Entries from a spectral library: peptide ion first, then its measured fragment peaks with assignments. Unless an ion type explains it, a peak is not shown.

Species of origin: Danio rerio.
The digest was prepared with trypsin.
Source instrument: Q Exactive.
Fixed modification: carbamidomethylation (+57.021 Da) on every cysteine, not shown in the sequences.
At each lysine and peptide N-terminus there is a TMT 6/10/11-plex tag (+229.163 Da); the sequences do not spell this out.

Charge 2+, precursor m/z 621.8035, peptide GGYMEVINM
mz=102.056, intensity=0.16, label=imm E; mz=230.170, intensity=0.61, label=tag ion; mz=479.283, intensity=0.14, label=a3; mz=507.277, intensity=0.20, label=b3; mz=638.318, intensity=0.38, label=b4
mz=739.363, intensity=0.18, label=a5; mz=767.361, intensity=1.00, label=b5; mz=866.429, intensity=0.18, label=b6
ID confidence: secure, 99%

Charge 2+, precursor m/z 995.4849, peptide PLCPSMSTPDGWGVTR
mz=159.092, intensity=0.04, label=imm W; mz=175.119, intensity=0.20, label=y1; mz=230.170, intensity=0.55, label=tag ion; mz=259.140, intensity=0.04, label=y2-17; mz=412.313, intensity=0.19, label=a2
mz=440.307, intensity=0.26, label=b2; mz=572.344, intensity=0.26, label=a3; mz=600.339, intensity=0.26, label=b3; mz=675.357, intensity=1.00, label=y6; mz=784.423, intensity=0.05, label=b5
mz=887.436, intensity=0.06, label=y8; mz=915.465, intensity=0.05, label=b6; mz=1103.544, intensity=0.05, label=b8; mz=1390.641, intensity=0.26, label=y13
ID confidence: secure, 99%

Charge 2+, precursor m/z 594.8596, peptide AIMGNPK
mz=230.170, intensity=1.00, label=tag ion; mz=273.213, intensity=0.18, label=a1; mz=301.207, intensity=0.73, label=b1; mz=376.278, intensity=0.22, label=y1; mz=386.297, intensity=0.21, label=a2
mz=414.292, intensity=0.32, label=b2; mz=473.329, intensity=0.69, label=y2; mz=545.335, intensity=0.11, label=b3; mz=587.375, intensity=0.08, label=y3; mz=602.355, intensity=0.19, label=b4
mz=644.395, intensity=0.17, label=y4; mz=688.403, intensity=0.19, label=a5; mz=716.396, intensity=0.26, label=b5; mz=775.435, intensity=0.09, label=y5
ID confidence: secure, 99%